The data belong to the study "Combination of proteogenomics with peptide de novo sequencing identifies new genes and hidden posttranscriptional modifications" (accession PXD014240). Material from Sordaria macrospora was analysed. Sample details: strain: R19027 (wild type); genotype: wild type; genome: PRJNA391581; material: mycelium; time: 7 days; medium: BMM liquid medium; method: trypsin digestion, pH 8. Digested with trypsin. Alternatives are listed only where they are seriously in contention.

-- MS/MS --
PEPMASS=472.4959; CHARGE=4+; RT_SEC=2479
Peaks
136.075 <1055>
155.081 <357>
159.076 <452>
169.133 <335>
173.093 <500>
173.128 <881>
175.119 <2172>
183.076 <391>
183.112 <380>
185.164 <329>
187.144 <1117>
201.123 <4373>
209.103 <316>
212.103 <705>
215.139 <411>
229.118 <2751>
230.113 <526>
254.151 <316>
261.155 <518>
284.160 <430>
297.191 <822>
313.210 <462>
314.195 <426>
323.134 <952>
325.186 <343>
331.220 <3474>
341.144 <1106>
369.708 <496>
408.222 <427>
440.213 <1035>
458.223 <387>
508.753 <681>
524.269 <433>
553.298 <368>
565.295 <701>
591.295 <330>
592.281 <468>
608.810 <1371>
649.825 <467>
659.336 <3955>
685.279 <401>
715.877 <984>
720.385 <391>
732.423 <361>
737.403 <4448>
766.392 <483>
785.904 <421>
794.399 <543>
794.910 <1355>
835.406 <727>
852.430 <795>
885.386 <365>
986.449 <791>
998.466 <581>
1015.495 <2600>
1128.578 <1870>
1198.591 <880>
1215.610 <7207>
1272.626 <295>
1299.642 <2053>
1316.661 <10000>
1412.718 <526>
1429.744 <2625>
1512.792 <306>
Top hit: VEAGTITSLYDKYDRR [firm, 99%]
Modifications: none | Chemical formula: C82H131N23O28 | Theoretical neutral mass: 1885.9534 Da | Precursor mass error: +0.6 ppm | Intensity explained: 71% | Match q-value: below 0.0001 | From protein: Alpha-mannosidase (SMACR_00353, A0A8S8ZHH8) | Residues: 731-746 | Species: Sordaria macrospora | Neutral mass: 1885.954 Da | Residues whose order the peaks leave open: V1-E2, A3-T5, K12-D14
Ions assigned:
y10	1316.661
y9	1215.610
y5	737.403
a2	201.123
y2	331.220
b2	229.118
y11	1429.744
y7	1015.495
y1	175.119
y10-NH3	1299.642
y8	1128.578
internal-TI-CO	187.144
imm. Y	136.075
b5-H2O	440.213
y9-NH3	1198.591
y6	852.430
y6-NH3	835.406
internal-AGT-H2O	212.103
y7-NH3	998.466
y11-NH3	1412.718
internal-AGT	230.113
y4-NH3	592.281
y10-H2O++	649.825
y2-H2O	313.210
internal-GT	159.076
y2-NH3	314.195
internal-TI	215.139
b5	458.223
b6-H2O	553.298
y4-H2O	591.295